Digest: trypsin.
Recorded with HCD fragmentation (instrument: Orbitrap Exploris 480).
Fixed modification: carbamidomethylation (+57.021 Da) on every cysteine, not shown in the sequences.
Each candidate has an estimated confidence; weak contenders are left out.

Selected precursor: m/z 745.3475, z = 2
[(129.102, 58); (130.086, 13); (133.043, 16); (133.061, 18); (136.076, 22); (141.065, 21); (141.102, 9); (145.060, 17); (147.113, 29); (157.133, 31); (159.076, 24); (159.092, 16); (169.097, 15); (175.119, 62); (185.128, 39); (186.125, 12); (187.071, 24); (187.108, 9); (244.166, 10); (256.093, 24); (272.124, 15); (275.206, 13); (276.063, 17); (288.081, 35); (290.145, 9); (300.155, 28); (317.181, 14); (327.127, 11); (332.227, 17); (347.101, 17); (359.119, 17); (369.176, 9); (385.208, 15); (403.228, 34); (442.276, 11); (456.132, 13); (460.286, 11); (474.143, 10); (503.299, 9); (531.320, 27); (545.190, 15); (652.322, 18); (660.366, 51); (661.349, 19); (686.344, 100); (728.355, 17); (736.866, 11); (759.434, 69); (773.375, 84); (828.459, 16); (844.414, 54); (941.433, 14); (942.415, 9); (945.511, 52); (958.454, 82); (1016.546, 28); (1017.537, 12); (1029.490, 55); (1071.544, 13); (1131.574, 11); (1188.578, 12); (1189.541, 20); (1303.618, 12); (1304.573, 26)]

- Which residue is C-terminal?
  Lysine, i.e. K.

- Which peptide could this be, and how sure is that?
  ADN[Deamidated]GDAWVEAQGKK [98%]

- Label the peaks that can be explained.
  129.102 (y1-H2O), 130.086 (y1-NH3), 147.113 (y1), 159.076 (a2), 159.092 (W immonium), 187.071 (b2), 275.206 (y2), 288.081 (int DN[Deamidated]G), 300.155 (int VEA), 332.227 (y3), 359.119 (b4), 442.276 (y4-H2O), 456.132 (b5-H2O), 460.286 (y4), 474.143 (b5), 531.320 (y5), 652.322 (y12++), 660.366 (y6), 759.434 (y7), 945.511 (y8), 1016.546 (y9), 1131.574 (y10), 1303.618 (y12)